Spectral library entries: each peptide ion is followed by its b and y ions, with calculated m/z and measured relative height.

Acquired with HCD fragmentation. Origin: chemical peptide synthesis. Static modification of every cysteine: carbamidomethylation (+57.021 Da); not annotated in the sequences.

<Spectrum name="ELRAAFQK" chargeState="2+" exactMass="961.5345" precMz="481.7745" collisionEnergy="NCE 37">
<peakList>
<peak mz="147.113" intensity="0.41" ann="y1"/>
<peak mz="243.134" intensity="0.02" ann="b2"/>
<peak mz="271.158" intensity="0.02" ann="b5++"/>
<peak mz="275.171" intensity="0.04" ann="y2"/>
<peak mz="344.692" intensity="0.01" ann="b6++"/>
<peak mz="360.711" intensity="0.01" ann="y6++"/>
<peak mz="399.235" intensity="0.17" ann="b3"/>
<peak mz="417.253" intensity="0.09" ann="y7++"/>
<peak mz="422.240" intensity="0.04" ann="y3"/>
<peak mz="470.272" intensity="0.10" ann="b4"/>
<peak mz="493.277" intensity="0.03" ann="y4"/>
<peak mz="541.309" intensity="0.76" ann="b5"/>
<peak mz="564.314" intensity="0.04" ann="y5"/>
<peak mz="688.378" intensity="1.00" ann="b6"/>
<peak mz="720.415" intensity="0.03" ann="y6"/>
<peak mz="816.436" intensity="0.31" ann="b7"/>
</peakList>
</Spectrum>

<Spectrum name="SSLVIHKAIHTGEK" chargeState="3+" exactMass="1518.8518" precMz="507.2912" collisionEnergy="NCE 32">
<peakList>
<peak mz="147.113" intensity="0.23" ann="y1"/>
<peak mz="175.071" intensity="0.33" ann="b2"/>
<peak mz="276.155" intensity="0.03" ann="y2"/>
<peak mz="286.145" intensity="0.07" ann="y5++"/>
<peak mz="288.155" intensity="0.23" ann="b3"/>
<peak mz="333.177" intensity="0.13" ann="y3"/>
<peak mz="378.206" intensity="0.02" ann="y7++"/>
<peak mz="387.224" intensity="0.11" ann="b4"/>
<peak mz="434.225" intensity="0.24" ann="y4"/>
<peak mz="442.253" intensity="0.13" ann="y8++"/>
<peak mz="500.308" intensity="0.02" ann="b5"/>
<peak mz="510.783" intensity="1.00" ann="y9++"/>
<peak mz="567.325" intensity="0.80" ann="y10++"/>
<peak mz="571.283" intensity="0.24" ann="y5"/>
<peak mz="616.859" intensity="0.92" ann="y11++"/>
<peak mz="637.367" intensity="0.02" ann="b6"/>
<peak mz="673.401" intensity="0.79" ann="y12++"/>
<peak mz="684.367" intensity="0.17" ann="y6"/>
<peak mz="687.380" intensity="0.07" ann="b13++"/>
<peak mz="716.917" intensity="0.36" ann="y13++"/>
<peak mz="755.405" intensity="0.50" ann="y7"/>
<peak mz="836.499" intensity="0.02" ann="b8"/>
<peak mz="883.500" intensity="0.47" ann="y8"/>
<peak mz="949.583" intensity="0.02" ann="b9"/>
<peak mz="1020.559" intensity="0.20" ann="y9"/>
<peak mz="1133.643" intensity="0.05" ann="y10"/>
</peakList>
</Spectrum>

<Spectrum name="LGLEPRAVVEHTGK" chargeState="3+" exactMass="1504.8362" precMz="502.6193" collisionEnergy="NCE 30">
<peakList>
<peak mz="147.113" intensity="0.02" ann="y1"/>
<peak mz="171.113" intensity="0.08" ann="b2"/>
<peak mz="204.134" intensity="0.03" ann="y2"/>
<peak mz="221.624" intensity="0.01" ann="y4++"/>
<peak mz="284.197" intensity="0.02" ann="b3"/>
<peak mz="305.182" intensity="0.07" ann="y3"/>
<peak mz="333.700" intensity="0.01" ann="b6++"/>
<peak mz="335.680" intensity="0.01" ann="y6++"/>
<peak mz="369.219" intensity="0.01" ann="b7++"/>
<peak mz="413.239" intensity="0.01" ann="b4"/>
<peak mz="442.241" intensity="0.03" ann="y4"/>
<peak mz="498.783" intensity="0.01" ann="y9++"/>
<peak mz="547.309" intensity="0.36" ann="y10++"/>
<peak mz="571.283" intensity="0.02" ann="y5"/>
<peak mz="601.338" intensity="0.01" ann="b11++"/>
<peak mz="611.831" intensity="0.12" ann="y11++"/>
<peak mz="651.862" intensity="0.01" ann="b12++"/>
<peak mz="668.373" intensity="0.29" ann="y12++"/>
<peak mz="670.352" intensity="0.02" ann="y6"/>
<peak mz="680.373" intensity="0.01" ann="b13++"/>
<peak mz="696.883" intensity="1.00" ann="y13++"/>
<peak mz="737.430" intensity="0.01" ann="b7"/>
<peak mz="769.420" intensity="0.01" ann="y7"/>
<peak mz="836.499" intensity="0.01" ann="b8"/>
<peak mz="840.457" intensity="0.01" ann="y8"/>
<peak mz="1064.610" intensity="0.01" ann="b10"/>
<peak mz="1093.611" intensity="0.01" ann="y10"/>
</peakList>
</Spectrum>

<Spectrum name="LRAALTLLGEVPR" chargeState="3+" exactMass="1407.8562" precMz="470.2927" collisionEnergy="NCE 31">
<peakList>
<peak mz="175.119" intensity="0.03" ann="y1"/>
<peak mz="270.192" intensity="0.01" ann="b2"/>
<peak mz="272.172" intensity="0.09" ann="y2"/>
<peak mz="313.703" intensity="0.01" ann="b6++"/>
<peak mz="335.698" intensity="0.03" ann="y6++"/>
<peak mz="341.230" intensity="0.01" ann="b3"/>
<peak mz="370.245" intensity="0.01" ann="b7++"/>
<peak mz="371.240" intensity="0.16" ann="y3"/>
<peak mz="412.267" intensity="0.03" ann="b4"/>
<peak mz="500.283" intensity="0.12" ann="y4"/>
<peak mz="525.351" intensity="0.07" ann="b5"/>
<peak mz="557.304" intensity="1.00" ann="y5"/>
<peak mz="626.398" intensity="0.31" ann="b6"/>
<peak mz="670.388" intensity="0.29" ann="y6"/>
<peak mz="739.482" intensity="0.54" ann="b7"/>
<peak mz="783.472" intensity="0.03" ann="y7"/>
<peak mz="852.567" intensity="0.02" ann="b8"/>
<peak mz="909.588" intensity="0.01" ann="b9"/>
<peak mz="1038.631" intensity="0.01" ann="b10"/>
</peakList>
</Spectrum>

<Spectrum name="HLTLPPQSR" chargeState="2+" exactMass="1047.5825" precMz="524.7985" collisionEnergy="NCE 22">
<peakList>
<peak mz="175.119" intensity="0.02" ann="y1"/>
<peak mz="251.150" intensity="0.70" ann="b2"/>
<peak mz="352.198" intensity="0.12" ann="b3"/>
<peak mz="465.282" intensity="0.20" ann="b4"/>
<peak mz="584.315" intensity="0.44" ann="y5"/>
<peak mz="697.399" intensity="0.16" ann="y6"/>
<peak mz="798.447" intensity="1.00" ann="y7"/>
<peak mz="911.531" intensity="0.20" ann="y8"/>
</peakList>
</Spectrum>

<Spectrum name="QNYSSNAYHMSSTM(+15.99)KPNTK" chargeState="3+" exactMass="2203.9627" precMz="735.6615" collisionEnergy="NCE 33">
<peakList>
<peak mz="147.113" intensity="0.10" ann="y1"/>
<peak mz="243.109" intensity="0.50" ann="b2"/>
<peak mz="459.256" intensity="1.00" ann="y4"/>
<peak mz="639.302" intensity="0.68" ann="y11++"/>
<peak mz="720.834" intensity="0.48" ann="y12++"/>
<peak mz="756.353" intensity="0.19" ann="y13++"/>
<peak mz="813.374" intensity="0.39" ann="y14++"/>
<peak mz="856.890" intensity="0.77" ann="y15++"/>
<peak mz="900.406" intensity="0.99" ann="y16++"/>
<peak mz="981.938" intensity="0.63" ann="y17++"/>
<peak mz="1009.498" intensity="0.63" ann="y9"/>
<peak mz="1140.539" intensity="0.54" ann="y10"/>
<peak mz="1277.598" intensity="0.18" ann="y11"/>
</peakList>
</Spectrum>

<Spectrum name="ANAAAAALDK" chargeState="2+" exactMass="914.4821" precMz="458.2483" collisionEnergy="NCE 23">
<peakList>
<peak mz="186.087" intensity="0.68" ann="b2"/>
<peak mz="257.124" intensity="0.41" ann="b3"/>
<peak mz="262.140" intensity="0.06" ann="y2"/>
<peak mz="294.671" intensity="0.01" ann="y6++"/>
<peak mz="328.162" intensity="0.13" ann="b4"/>
<peak mz="330.190" intensity="0.01" ann="y7++"/>
<peak mz="365.708" intensity="0.05" ann="y8++"/>
<peak mz="375.224" intensity="0.05" ann="y3"/>
<peak mz="399.199" intensity="0.04" ann="b5"/>
<peak mz="422.730" intensity="0.08" ann="y9++"/>
<peak mz="446.261" intensity="0.12" ann="y4"/>
<peak mz="470.236" intensity="0.02" ann="b6"/>
<peak mz="517.298" intensity="0.34" ann="y5"/>
<peak mz="541.273" intensity="0.01" ann="b7"/>
<peak mz="588.335" intensity="1.00" ann="y6"/>
<peak mz="654.357" intensity="0.01" ann="b8"/>
<peak mz="659.372" intensity="0.65" ann="y7"/>
<peak mz="730.409" intensity="0.75" ann="y8"/>
<peak mz="769.384" intensity="0.01" ann="b9"/>
<peak mz="844.452" intensity="0.03" ann="y9"/>
</peakList>
</Spectrum>

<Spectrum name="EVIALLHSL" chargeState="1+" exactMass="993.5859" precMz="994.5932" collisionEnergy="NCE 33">
<peakList>
<peak mz="229.118" intensity="0.22" ann="b2"/>
<peak mz="342.202" intensity="0.39" ann="b3"/>
<peak mz="356.193" intensity="0.71" ann="y3"/>
<peak mz="413.239" intensity="1.00" ann="b4"/>
<peak mz="469.277" intensity="0.16" ann="y4"/>
<peak mz="526.324" intensity="0.64" ann="b5"/>
<peak mz="582.361" intensity="0.08" ann="y5"/>
<peak mz="639.408" intensity="0.14" ann="b6"/>
<peak mz="653.398" intensity="0.08" ann="y6"/>
<peak mz="776.466" intensity="0.19" ann="b7"/>
<peak mz="863.499" intensity="0.10" ann="b8"/>
</peakList>
</Spectrum>

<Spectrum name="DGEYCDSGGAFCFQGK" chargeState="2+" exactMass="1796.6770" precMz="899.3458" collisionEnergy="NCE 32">
<peakList>
<peak mz="147.113" intensity="0.03" ann="y1"/>
<peak mz="173.056" intensity="0.30" ann="b2"/>
<peak mz="204.134" intensity="0.38" ann="y2"/>
<peak mz="302.098" intensity="1.00" ann="b3"/>
<peak mz="332.193" intensity="0.29" ann="y3"/>
<peak mz="465.162" intensity="0.15" ann="b4"/>
<peak mz="479.261" intensity="0.43" ann="y4"/>
<peak mz="625.192" intensity="0.02" ann="b5"/>
<peak mz="639.292" intensity="0.51" ann="y5"/>
<peak mz="667.269" intensity="0.02" ann="y12++"/>
<peak mz="786.360" intensity="0.43" ann="y6"/>
<peak mz="827.251" intensity="0.02" ann="b7"/>
<peak mz="857.397" intensity="0.16" ann="y7"/>
<peak mz="914.419" intensity="0.23" ann="y8"/>
<peak mz="971.440" intensity="0.47" ann="y9"/>
<peak mz="1058.472" intensity="0.52" ann="y10"/>
<peak mz="1173.499" intensity="0.52" ann="y11"/>
<peak mz="1333.530" intensity="0.40" ann="y12"/>
<peak mz="1496.593" intensity="0.09" ann="y13"/>
</peakList>
</Spectrum>

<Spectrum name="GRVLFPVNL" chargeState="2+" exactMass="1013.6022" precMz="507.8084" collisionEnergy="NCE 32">
<peakList>
<peak mz="132.102" intensity="0.09" ann="y1"/>
<peak mz="214.130" intensity="0.02" ann="b2"/>
<peak mz="246.145" intensity="0.30" ann="y2"/>
<peak mz="287.179" intensity="0.04" ann="b5++"/>
<peak mz="313.198" intensity="0.01" ann="b3"/>
<peak mz="335.705" intensity="0.35" ann="b6++"/>
<peak mz="385.240" intensity="0.02" ann="b7++"/>
<peak mz="426.282" intensity="0.11" ann="b4"/>
<peak mz="442.261" intensity="0.07" ann="b8++"/>
<peak mz="442.266" intensity="0.07" ann="y4"/>
<peak mz="573.351" intensity="1.00" ann="b5"/>
<peak mz="589.334" intensity="0.01" ann="y5"/>
<peak mz="670.404" intensity="0.05" ann="b6"/>
<peak mz="769.472" intensity="0.63" ann="b7"/>
<peak mz="801.487" intensity="0.05" ann="y7"/>
<peak mz="883.515" intensity="0.18" ann="b8"/>
</peakList>
</Spectrum>

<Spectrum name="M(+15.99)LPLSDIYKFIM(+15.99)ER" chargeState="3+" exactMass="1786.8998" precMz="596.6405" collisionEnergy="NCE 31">
<peakList>
<peak mz="175.119" intensity="0.03" ann="y1"/>
<peak mz="261.127" intensity="0.12" ann="b2"/>
<peak mz="304.162" intensity="0.01" ann="y2"/>
<peak mz="356.178" intensity="0.01" ann="y5++"/>
<peak mz="358.180" intensity="0.01" ann="b3"/>
<peak mz="420.226" intensity="0.02" ann="y6++"/>
<peak mz="451.197" intensity="0.03" ann="y3"/>
<peak mz="501.758" intensity="0.02" ann="y7++"/>
<peak mz="558.296" intensity="0.03" ann="b5"/>
<peak mz="558.299" intensity="0.03" ann="y8++"/>
<peak mz="564.281" intensity="0.04" ann="y4"/>
<peak mz="615.813" intensity="0.01" ann="y9++"/>
<peak mz="659.329" intensity="0.16" ann="y10++"/>
<peak mz="673.323" intensity="0.01" ann="b6"/>
<peak mz="711.349" intensity="0.12" ann="y5"/>
<peak mz="715.871" intensity="0.09" ann="y11++"/>
<peak mz="764.397" intensity="1.00" ann="y12++"/>
<peak mz="786.407" intensity="0.01" ann="b7"/>
<peak mz="820.939" intensity="0.03" ann="y13++"/>
<peak mz="839.444" intensity="0.07" ann="y6"/>
<peak mz="1002.508" intensity="0.09" ann="y7"/>
<peak mz="1115.592" intensity="0.02" ann="y8"/>
<peak mz="1230.619" intensity="0.01" ann="y9"/>
<peak mz="1317.651" intensity="0.03" ann="y10"/>
<peak mz="1430.735" intensity="0.01" ann="y11"/>
</peakList>
</Spectrum>

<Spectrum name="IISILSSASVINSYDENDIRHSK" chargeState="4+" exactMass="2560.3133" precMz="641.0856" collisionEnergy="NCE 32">
<peakList>
<peak mz="147.113" intensity="0.08" ann="y1"/>
<peak mz="227.175" intensity="0.38" ann="b2"/>
<peak mz="234.145" intensity="0.07" ann="y2"/>
<peak mz="314.207" intensity="0.24" ann="b3"/>
<peak mz="320.698" intensity="0.02" ann="y5++"/>
<peak mz="371.204" intensity="0.07" ann="y3"/>
<peak mz="427.292" intensity="0.15" ann="b4"/>
<peak mz="435.233" intensity="0.03" ann="y7++"/>
<peak mz="499.754" intensity="0.06" ann="y8++"/>
<peak mz="527.305" intensity="0.10" ann="y4"/>
<peak mz="530.922" intensity="0.02" ann="y13+++"/>
<peak mz="540.376" intensity="0.08" ann="b5"/>
<peak mz="557.268" intensity="0.10" ann="y9++"/>
<peak mz="627.408" intensity="0.02" ann="b6"/>
<peak mz="638.799" intensity="0.22" ann="y10++"/>
<peak mz="640.389" intensity="0.13" ann="y5"/>
<peak mz="682.315" intensity="0.40" ann="y11++"/>
<peak mz="714.440" intensity="0.02" ann="b7"/>
<peak mz="739.337" intensity="1.00" ann="y12++"/>
<peak mz="755.416" intensity="0.04" ann="y6"/>
<peak mz="785.477" intensity="0.02" ann="b8"/>
<peak mz="795.879" intensity="0.68" ann="y13++"/>
<peak mz="845.413" intensity="0.16" ann="y14++"/>
<peak mz="869.459" intensity="0.08" ann="y7"/>
<peak mz="872.509" intensity="0.03" ann="b9"/>
<peak mz="888.929" intensity="0.24" ann="y15++"/>
<peak mz="924.448" intensity="0.09" ann="y16++"/>
<peak mz="967.964" intensity="0.07" ann="y17++"/>
<peak mz="998.501" intensity="0.07" ann="y8"/>
<peak mz="1011.480" intensity="0.18" ann="y18++"/>
<peak mz="1068.022" intensity="0.09" ann="y19++"/>
<peak mz="1113.528" intensity="0.06" ann="y9"/>
<peak mz="1276.592" intensity="0.03" ann="y10"/>
<peak mz="1363.624" intensity="0.04" ann="y11"/>
<peak mz="1477.667" intensity="0.04" ann="y12"/>
</peakList>
</Spectrum>

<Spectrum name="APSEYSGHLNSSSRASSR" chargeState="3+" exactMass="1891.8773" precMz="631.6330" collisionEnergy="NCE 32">
<peakList>
<peak mz="169.097" intensity="0.13" ann="b2"/>
<peak mz="175.119" intensity="0.06" ann="y1"/>
<peak mz="256.129" intensity="0.07" ann="b3"/>
<peak mz="385.172" intensity="0.09" ann="b4"/>
<peak mz="476.234" intensity="0.06" ann="y9++"/>
<peak mz="532.776" intensity="0.08" ann="y10++"/>
<peak mz="601.305" intensity="0.09" ann="y11++"/>
<peak mz="629.816" intensity="0.28" ann="y12++"/>
<peak mz="673.332" intensity="0.58" ann="y13++"/>
<peak mz="754.864" intensity="0.59" ann="y14++"/>
<peak mz="819.385" intensity="0.35" ann="y15++"/>
<peak mz="862.901" intensity="1.00" ann="y16++"/>
<peak mz="911.427" intensity="0.08" ann="y17++"/>
</peakList>
</Spectrum>